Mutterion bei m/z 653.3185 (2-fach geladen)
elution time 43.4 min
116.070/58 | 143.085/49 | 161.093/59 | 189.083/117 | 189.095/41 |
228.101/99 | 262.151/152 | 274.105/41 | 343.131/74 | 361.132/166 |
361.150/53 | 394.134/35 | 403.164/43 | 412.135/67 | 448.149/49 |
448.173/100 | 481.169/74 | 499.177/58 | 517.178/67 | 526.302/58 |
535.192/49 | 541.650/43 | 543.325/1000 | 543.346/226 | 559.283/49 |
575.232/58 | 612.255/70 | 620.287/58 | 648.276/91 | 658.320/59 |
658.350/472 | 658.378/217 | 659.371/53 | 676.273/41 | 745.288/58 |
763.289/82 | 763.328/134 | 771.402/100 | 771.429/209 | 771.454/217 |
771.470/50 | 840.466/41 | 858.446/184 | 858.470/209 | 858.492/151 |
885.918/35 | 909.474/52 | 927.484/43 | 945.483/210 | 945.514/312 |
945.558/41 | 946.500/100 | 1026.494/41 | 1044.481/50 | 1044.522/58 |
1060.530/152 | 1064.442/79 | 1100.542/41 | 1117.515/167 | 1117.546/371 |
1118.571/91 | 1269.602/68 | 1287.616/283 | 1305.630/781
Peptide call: STGDSSLDPAISR [99%]
Calculated mass: 1304.6208 Da
Intensity explained: 59%
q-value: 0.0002
Protein: Equilibrative nucleoside transporter 1 (D915_004198, A0A4E0R827)
Location: 276-288
Measured neutral mass: 1304.622 Da
Stretches of unproven order: S1-T2, P9-I11, S12-R13
Fragment matches: a2 (161.093) | b2 (189.083) | b3-H2O (228.101) | y2 (262.151) | internal-TGD (274.105) | b4-H2O (343.131) | b4 (361.132) | b5 (448.173) | y5-NH3 (526.302) | b6 (535.192) | y5 (543.325) | y11^2+ (559.283) | a7 (620.287) | b7 (648.276) | y6 (658.350) | b8-H2O (745.288) | y7 (771.429) | y8-H2O (840.466) | y8 (858.470) | y9-H2O (927.484) | y9 (945.514) | b11-H2O (1026.494) | b11 (1044.481) | y10 (1060.530) | y11-NH3 (1100.542) | y11 (1117.546) | p (1305.630)

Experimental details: Sample from Fasciola hepatica. Experimental condition: material: extracellular vesicles from excretory-secretory products; time: adult stage, 5 h culture; extract: gravity flow dialysis isolation. Protease for the digest: trypsin.